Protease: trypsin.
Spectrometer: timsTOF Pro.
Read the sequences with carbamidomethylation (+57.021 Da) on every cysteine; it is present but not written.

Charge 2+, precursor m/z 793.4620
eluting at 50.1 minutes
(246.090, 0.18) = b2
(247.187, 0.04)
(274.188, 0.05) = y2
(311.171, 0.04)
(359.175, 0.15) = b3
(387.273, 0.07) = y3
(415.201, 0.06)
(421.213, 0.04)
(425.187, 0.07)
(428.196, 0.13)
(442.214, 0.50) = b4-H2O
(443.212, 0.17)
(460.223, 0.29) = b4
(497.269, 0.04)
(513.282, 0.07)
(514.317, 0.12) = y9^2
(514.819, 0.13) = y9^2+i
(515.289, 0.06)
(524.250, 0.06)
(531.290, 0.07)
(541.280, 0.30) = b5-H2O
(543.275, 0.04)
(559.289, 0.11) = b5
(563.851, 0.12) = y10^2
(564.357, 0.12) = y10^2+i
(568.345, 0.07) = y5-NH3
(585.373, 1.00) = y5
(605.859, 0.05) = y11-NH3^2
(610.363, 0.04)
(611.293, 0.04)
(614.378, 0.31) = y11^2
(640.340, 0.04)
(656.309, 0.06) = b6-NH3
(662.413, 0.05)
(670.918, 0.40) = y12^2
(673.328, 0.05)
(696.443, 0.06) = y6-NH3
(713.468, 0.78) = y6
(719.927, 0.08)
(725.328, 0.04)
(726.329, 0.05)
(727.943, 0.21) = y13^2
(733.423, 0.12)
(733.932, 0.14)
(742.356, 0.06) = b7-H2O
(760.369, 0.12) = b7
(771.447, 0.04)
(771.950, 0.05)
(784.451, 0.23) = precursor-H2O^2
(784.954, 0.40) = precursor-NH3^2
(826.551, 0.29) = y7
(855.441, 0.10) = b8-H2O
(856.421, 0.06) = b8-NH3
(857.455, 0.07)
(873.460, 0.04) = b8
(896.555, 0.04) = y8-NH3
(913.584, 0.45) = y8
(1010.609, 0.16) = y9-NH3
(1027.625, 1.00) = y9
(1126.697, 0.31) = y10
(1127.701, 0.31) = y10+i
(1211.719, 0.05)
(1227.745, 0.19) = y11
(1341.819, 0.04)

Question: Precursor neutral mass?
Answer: 1584.909 Da, i.e. (m/z − 1.00728) × 2.

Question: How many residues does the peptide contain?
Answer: Its length is 14 residues.

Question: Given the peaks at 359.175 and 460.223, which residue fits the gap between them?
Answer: The interval measures 101.048 and matches threonine (T), residue mass 101.048.

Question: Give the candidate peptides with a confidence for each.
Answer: MNLTVNSIKPTIVR
How sure: near certain

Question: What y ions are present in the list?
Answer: y2, y3, y5, y6, y7, y8, y9, y10, y11, y12 and y13.

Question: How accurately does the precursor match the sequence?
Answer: A theoretical m/z of 793.4584 puts the error at +4.6 ppm.